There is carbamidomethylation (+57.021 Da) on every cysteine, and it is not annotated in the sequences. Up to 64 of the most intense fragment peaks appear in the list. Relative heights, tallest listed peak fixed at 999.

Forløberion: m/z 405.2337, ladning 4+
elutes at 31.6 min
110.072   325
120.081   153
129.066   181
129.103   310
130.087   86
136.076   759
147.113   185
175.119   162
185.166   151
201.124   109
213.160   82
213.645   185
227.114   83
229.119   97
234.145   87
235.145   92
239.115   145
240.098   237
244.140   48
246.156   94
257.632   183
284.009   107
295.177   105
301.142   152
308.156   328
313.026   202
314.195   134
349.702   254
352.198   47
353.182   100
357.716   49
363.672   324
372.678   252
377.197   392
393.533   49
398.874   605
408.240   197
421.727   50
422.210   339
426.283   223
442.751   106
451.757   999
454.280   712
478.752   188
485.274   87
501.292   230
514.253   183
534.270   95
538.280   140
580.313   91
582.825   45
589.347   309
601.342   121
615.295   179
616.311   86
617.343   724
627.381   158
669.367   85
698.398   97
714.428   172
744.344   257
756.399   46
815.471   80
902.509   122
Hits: {"SRPIYVSTVRPQSK": "99%"}
Modified residues: none; Monoisotopic mass: 1616.8998 Da; Precursor mass error: +3.6 ppm; Share of listed intensity explained: 45%; Bonds covered: 8 of 13; Source protein: VWFA and cache domain-containing protein 1 (CACHD1, Q5VU97); Taxon: Homo sapiens; Order taken from the database: S1-R2, P3-I4, V9-Q12
Marked peaks:
110.072   325 none
120.081   153 none
129.066   181 none
129.103   310 y1-H2O
130.087   86 y1-NH3
136.076   759 imm(Y)
147.113   185 y1
175.119   162 none
185.166   151 none
201.124   109 none
213.160   82 none
213.645   185 none
227.114   83 b2-NH3
229.119   97 none
234.145   87 y2
235.145   92 none
239.115   145 none
240.098   237 none
244.140   48 b2
246.156   94 none
257.632   183 none
284.009   107 none
295.177   105 none
301.142   152 none
308.156   328 none
313.026   202 none
314.195   134 none
349.702   254 b6-H2O²⁺
352.198   47 none
353.182   100 none
357.716   49 y6²⁺
363.672   324 none
372.678   252 none
377.197   392 none
393.533   49 none
398.874   605 none
408.240   197 y7²⁺
421.727   50 none
422.210   339 none
426.283   223 a4
442.751   106 y8-H2O²⁺
451.757   999 y8²⁺
454.280   712 b4
478.752   188 none
485.274   87 none
501.292   230 y9²⁺
514.253   183 none
534.270   95 none
538.280   140 none
580.313   91 none
582.825   45 y10²⁺
589.347   309 a5
601.342   121 none
615.295   179 none
616.311   86 none
617.343   724 b5
627.381   158 none
669.367   85 none
698.398   97 b6-H2O
714.428   172 y6
744.344   257 none
756.399   46 none
815.471   80 y7
902.509   122 y8

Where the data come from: This sample is of Homo sapiens origin. The digestion used trypsin. The experiment used HCD for fragmentation.